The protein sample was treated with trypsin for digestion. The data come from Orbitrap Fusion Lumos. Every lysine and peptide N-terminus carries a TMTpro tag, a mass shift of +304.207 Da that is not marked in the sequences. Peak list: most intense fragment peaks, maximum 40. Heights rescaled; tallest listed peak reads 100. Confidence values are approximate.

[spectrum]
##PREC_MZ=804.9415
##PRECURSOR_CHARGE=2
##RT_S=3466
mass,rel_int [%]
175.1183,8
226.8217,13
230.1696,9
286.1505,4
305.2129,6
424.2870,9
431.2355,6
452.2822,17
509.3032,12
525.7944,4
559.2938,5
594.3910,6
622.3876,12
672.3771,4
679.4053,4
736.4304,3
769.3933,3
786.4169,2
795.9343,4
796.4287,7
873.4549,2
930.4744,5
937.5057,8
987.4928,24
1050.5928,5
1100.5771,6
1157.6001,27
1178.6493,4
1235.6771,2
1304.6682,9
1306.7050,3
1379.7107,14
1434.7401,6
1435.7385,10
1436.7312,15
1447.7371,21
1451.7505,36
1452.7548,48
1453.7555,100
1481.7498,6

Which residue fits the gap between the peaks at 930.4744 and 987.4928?
The match is glycine (G): gap 57.0184, residue mass 57.0215.

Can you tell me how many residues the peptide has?
Residues: 13.

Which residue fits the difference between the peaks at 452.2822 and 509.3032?
The gap equals 57.0210 and corresponds to glycine (G), which has a residue mass of 57.0215.

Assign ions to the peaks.
- y1+ +R, 175.1183
- y4+ +GAQ, 431.2355
- y5+ +Q, 559.2938
- y6+ +L, 672.3771
- y7+ +N, 786.4169
- y8+ +S, 873.4549
- y9+ +G, 930.4744
- y10+ +G, 987.4928
- y11+ +I, 1100.5771
- y12+ +G, 1157.6001
- b1+ +F, 452.2822
- b2+ +G, 509.3032
- b3+ +I, 622.3876
- b4+ +G, 679.4053
- b5+ +G, 736.4304
- b7+ +SN, 937.5057
- b8+ +L, 1050.5928
- b9+ +Q, 1178.6493
- b10+ +G, 1235.6771
- b11+ +A, 1306.7050
- y2-NH3+, 286.1505
- y7-NH3+, 769.3933
- a1+, 424.2870
- a3+, 594.3910
- precursor-H2O++, 795.9343
- precursor-NH3++, 796.4287
- intact tag, 305.2129

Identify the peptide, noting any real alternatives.
FGIGGSNLQGAQR (prob. 0.99)